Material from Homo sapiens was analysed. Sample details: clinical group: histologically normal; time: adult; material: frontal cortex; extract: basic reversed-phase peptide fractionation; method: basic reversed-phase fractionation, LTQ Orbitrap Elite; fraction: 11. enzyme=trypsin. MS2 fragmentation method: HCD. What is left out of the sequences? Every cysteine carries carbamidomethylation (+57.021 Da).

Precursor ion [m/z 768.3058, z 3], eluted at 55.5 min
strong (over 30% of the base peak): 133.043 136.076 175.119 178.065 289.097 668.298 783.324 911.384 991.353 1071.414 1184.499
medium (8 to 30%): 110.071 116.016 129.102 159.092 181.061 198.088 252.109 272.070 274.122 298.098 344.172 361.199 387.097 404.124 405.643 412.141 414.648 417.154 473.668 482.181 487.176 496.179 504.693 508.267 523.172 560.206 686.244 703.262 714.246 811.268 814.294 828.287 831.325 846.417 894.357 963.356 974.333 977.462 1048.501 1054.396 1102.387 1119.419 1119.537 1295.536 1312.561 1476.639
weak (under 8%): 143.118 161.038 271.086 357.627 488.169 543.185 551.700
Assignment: CQQCHNYQLCQN[Deamidated]CFWR
Assignment confidence: 65%
Identified fragments: {"175.12": "y1", "361.20": "y2", "508.27": "y3", "668.30": "y4", "783.32": "y5", "911.38": "y6", "1071.41": "y7", "1184.50": "y8", "1312.56": "y9", "289.10": "b2", "417.15": "b3", "714.25": "b5", "357.63": "b5²⁺", "828.29": "b6", "414.65": "b6²⁺", "991.35": "b7", "496.18": "b7²⁺", "1119.42": "b8", "560.21": "b8²⁺", "344.17": "y2-NH3", "894.36": "y6-NH3", "1054.40": "y7-NH3", "1295.54": "y9-NH3", "271.09": "b2-H2O", "272.07": "b2-NH3", "811.27": "b6-NH3", "405.64": "b6-H2O²⁺", "974.33": "b7-NH3", "487.18": "b7-H2O²⁺", "1102.39": "b8-NH3", "551.70": "b8-NH3²⁺", "133.04": "a1", "963.36": "a7", "252.11": "internal-HN", "274.12": "internal-LC", "298.10": "internal-CH", "404.12": "internal-CQN[Deamidated]", "412.14": "internal-CHN", "110.07": "imm(H)", "136.08": "imm(Y)", "159.09": "imm(W)"}